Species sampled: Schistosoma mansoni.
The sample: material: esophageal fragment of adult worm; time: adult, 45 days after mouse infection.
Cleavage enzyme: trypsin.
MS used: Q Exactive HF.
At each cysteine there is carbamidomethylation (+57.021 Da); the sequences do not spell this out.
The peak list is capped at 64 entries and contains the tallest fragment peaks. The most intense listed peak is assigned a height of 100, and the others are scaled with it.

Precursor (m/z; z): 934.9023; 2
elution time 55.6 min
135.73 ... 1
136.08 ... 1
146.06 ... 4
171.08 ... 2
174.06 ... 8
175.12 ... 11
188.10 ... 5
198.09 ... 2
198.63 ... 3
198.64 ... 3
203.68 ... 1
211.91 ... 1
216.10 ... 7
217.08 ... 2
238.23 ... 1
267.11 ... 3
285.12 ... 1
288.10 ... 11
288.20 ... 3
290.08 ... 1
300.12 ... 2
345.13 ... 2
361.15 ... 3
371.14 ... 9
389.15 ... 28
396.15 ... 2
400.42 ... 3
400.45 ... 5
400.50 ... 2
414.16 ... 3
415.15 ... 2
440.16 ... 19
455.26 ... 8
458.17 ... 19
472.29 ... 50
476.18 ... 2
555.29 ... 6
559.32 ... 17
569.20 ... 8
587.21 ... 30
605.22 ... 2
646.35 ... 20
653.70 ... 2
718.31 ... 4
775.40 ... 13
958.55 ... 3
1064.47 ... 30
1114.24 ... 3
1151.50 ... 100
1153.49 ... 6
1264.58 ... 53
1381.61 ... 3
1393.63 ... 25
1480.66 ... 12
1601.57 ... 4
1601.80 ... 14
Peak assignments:
175.12: y1 +R
288.20: y2 +I
472.29: y4 +PS
559.32: y5 +S
646.35: y6 +S
775.40: y7 +E
1064.47: y9 +EC
1151.50: y10 +S
1264.58: y11 +L
1393.63: y12 +E
1480.66: y13 +S
174.06: b1 +[Acetyl]-M
288.10: b2 +N
389.15: b3 +T
476.18: b4 +S
605.22: b5 +E
718.31: b6 +L
455.26: y4-NH3
371.14: b3-H2O
458.17: b4-H2O
587.21: b5-H2O
146.06: a1
361.15: a3
188.10: internal NT-CO
198.09: internal NT-H2O
216.10: internal NT
217.08: internal SE
290.08: internal EC
Candidate: [Acetyl]-MNTSELSECESSPSIR
Chance of being right: 0.99
Mods: acetylation on the N-terminus
Monoisotopic mass: 1867.7928 Da
Mass error: -1.5 ppm
Matched intensity: 82%
Bond coverage: 13 of 15
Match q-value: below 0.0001
Protein match: Putative cytosolic purine 5-nucleotidase (A0A3Q0KP95)
Location: 1-16
Protein's organism: Schistosoma mansoni